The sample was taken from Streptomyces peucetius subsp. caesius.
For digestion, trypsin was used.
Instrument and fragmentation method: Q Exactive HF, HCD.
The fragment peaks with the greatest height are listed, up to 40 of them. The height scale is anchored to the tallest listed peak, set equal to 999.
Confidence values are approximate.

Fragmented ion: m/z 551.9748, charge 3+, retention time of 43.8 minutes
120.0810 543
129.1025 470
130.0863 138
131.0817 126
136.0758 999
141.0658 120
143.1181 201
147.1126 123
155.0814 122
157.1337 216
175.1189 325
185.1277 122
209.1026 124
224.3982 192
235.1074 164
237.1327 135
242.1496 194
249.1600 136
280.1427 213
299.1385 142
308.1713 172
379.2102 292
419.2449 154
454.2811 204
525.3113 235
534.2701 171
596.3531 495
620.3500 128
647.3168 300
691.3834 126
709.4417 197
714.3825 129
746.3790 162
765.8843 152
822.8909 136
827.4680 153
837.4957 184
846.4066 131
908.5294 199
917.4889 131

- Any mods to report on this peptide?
  No modifications to list.

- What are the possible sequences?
    GDKFQAVAGALAAHVAK [confident]

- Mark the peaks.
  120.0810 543 imm. F
129.1025 470 y1-18
130.0863 138 y1-17
131.0817 126 unknown
136.0758 999 unknown
141.0658 120 unknown
143.1181 201 unknown
147.1126 123 y1
155.0814 122 unknown
157.1337 216 unknown
175.1189 325 unknown
185.1277 122 unknown
209.1026 124 unknown
224.3982 192 unknown
235.1074 164 unknown
237.1327 135 unknown
242.1496 194 internal AVA
249.1600 136 unknown
280.1427 213 internal AAH
299.1385 142 unknown
308.1713 172 internal AHV
379.2102 292 internal AAHV
419.2449 154 y9(2+)
454.2811 204 y4
525.3113 235 y5
534.2701 171 unknown
596.3531 495 y6
620.3500 128 unknown
647.3168 300 b6
691.3834 126 unknown
709.4417 197 y7
714.3825 129 unknown
746.3790 162 b7
765.8843 152 unknown
822.8909 136 unknown
827.4680 153 unknown
837.4957 184 y9
846.4066 131 unknown
908.5294 199 y10
917.4889 131 unknown

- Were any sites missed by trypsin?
  Yes, 1: after K3.